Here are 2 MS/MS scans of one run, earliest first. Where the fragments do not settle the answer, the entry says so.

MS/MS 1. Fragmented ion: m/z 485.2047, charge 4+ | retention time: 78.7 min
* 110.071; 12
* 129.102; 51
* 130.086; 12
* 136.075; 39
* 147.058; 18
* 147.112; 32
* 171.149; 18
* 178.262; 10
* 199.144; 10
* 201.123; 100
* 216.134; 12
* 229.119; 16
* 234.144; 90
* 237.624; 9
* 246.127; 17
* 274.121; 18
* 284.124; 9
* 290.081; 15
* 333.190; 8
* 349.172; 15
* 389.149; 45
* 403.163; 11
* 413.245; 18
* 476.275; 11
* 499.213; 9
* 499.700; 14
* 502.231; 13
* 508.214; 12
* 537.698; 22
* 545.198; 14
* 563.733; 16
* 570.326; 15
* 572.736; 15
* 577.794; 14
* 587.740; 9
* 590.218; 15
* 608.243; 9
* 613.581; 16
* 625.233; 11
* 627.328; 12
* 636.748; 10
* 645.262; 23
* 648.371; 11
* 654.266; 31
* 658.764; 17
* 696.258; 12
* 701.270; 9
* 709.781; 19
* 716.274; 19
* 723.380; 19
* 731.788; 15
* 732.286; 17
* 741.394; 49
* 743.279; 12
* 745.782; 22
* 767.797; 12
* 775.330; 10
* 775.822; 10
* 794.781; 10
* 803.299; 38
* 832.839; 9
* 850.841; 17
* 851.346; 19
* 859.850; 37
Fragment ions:
147.112  y1+ +K
234.144  y2+ +S
349.172  y3+ +D
572.736  y9++
654.266  y10++ +Y
775.330  y12++ +IE
832.839  y13++ +D
274.121  b2+ +VC[+71.0371]
389.149  b3+ +D
502.231  b4+ +I
129.102  y1-H2O+
130.086  y1-NH3+
216.134  y2-H2O+
563.733  y9-H2O++
645.262  y10-H2O++
709.781  y11-H2O++
246.127  a2+
403.163  internal C[+71.0371]DI
136.075  immonium Y
Ranking: {"VC[Propionamide]DIEYEQLC[Propionamide]NVDSK with a calcium ion in place of two protons (+37.947 Da) (unlocalised)": "40%", "none of these": "60%"}

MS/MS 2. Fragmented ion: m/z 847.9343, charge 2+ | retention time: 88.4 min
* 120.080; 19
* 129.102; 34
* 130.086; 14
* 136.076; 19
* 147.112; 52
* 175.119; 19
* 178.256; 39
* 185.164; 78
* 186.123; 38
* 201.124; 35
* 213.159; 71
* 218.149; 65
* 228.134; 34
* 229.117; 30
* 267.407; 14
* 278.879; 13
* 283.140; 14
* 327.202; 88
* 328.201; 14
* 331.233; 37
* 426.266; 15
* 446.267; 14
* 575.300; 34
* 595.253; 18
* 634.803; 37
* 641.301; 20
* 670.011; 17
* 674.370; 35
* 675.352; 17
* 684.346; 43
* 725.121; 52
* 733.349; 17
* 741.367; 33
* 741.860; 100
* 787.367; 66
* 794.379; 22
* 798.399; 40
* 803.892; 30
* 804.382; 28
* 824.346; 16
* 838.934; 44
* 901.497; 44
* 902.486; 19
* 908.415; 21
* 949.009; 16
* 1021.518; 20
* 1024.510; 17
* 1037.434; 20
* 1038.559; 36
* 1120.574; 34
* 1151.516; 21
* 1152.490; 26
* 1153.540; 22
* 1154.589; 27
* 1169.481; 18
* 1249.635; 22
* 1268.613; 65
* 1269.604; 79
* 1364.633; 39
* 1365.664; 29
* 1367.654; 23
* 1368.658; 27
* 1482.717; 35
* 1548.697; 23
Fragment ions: nothing assigned
Ranking: no confident match

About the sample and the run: Yeast (Saccharomyces cerevisiae) strains expressing HA-tagged Tom40 or a Tom40-18 variant were compared with a pdr5-deletion strain carrying the empty p426-ADH vector, four replicates each. The design likely probes proteins associated with the mitochondrial outer membrane translocase Tom40. Sample details: organism: Saccharomyces cerevisiae. Protease: trypsin. The spectra were recorded with HCD fragmentation.